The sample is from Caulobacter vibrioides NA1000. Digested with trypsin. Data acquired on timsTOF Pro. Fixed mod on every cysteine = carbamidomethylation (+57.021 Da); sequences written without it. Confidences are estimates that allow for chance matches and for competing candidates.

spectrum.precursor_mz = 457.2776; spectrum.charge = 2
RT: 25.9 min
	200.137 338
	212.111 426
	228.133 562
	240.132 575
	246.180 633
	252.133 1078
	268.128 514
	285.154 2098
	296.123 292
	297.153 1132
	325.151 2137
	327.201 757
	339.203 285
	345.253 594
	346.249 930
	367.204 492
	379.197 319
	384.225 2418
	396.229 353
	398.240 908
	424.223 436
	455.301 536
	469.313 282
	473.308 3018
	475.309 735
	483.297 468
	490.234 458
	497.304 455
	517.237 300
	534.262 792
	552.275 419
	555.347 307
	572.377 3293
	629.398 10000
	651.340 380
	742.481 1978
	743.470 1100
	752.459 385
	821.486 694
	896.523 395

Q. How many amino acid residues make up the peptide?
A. Its length is 9 residues.

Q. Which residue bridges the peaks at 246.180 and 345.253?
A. Gap 99.073: valine (V), residue mass 99.068.

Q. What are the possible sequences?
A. GNLGVQVVK
Match probability: 99%

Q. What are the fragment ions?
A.
y2 +VK 246.180
y3 +V 345.253
y4 +Q 473.308
y5 +V 572.377
y6 +G 629.398
y7 +L 742.481
b3 +GNL 285.154
y5-NH3 555.347
b3-NH3 268.128
b4-NH3 325.151
b5-NH3 424.223
b6-NH3 552.275
b7-NH3 651.340
NL internal 228.133
VQV internal 327.201
NLGV internal 384.225
LGVQ internal 398.240

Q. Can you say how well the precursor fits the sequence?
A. The theoretical m/z is 457.2769, which gives an error of +1.5 ppm.

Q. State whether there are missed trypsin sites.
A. It has none.

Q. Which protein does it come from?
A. TonB-dependent receptor (CCNA_01830, A0A0H3CAE7), residues 596 to 604.

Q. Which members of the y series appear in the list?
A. y2, y3, y4, y5, y6 and y7.